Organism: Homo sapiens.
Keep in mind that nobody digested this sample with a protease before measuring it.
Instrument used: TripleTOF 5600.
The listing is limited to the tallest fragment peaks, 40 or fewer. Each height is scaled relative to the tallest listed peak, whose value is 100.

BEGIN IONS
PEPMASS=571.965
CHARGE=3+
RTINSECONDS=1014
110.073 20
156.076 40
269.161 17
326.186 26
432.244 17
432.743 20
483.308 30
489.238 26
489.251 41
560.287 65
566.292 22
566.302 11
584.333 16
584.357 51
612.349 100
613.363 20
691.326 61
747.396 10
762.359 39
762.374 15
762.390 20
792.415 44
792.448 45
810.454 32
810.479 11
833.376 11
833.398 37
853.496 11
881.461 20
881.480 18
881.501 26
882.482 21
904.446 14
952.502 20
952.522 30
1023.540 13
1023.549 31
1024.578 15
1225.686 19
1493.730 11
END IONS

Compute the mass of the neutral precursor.
1712.873 Da, obtained as 3 × (m/z − 1.00728).

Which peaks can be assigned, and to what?
y1+ +H (156.076), y2+ +L (269.161), y3+ +G (326.186), y4+ +Y (489.251), y5+ +A (560.287), y6+ +M (691.326), y7+ +A (762.359), y8+ +A (833.398), y9+ +A (904.446), b4+ (483.308), b5+ +E (612.349), b7+ +PT (810.454), b8+ +A (881.480), b9+ +A (952.522), b10+ +A (1023.549), b7-H2O+ (792.448), b8-H2O++ (432.244), b8-NH3++ (432.743), a5+ (584.357), a8+ (853.496), precursor-NH3+++ (566.292), H immonium (110.073), b5+ M+1 (613.363)

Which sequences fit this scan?
RVINEPTAAAMAYGLH
Conf.: 99%
Other possibilities: -

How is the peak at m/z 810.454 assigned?
m/z 810.454 corresponds to b7+, i.e. the first 7 residues (RVINEPT), charge 1+.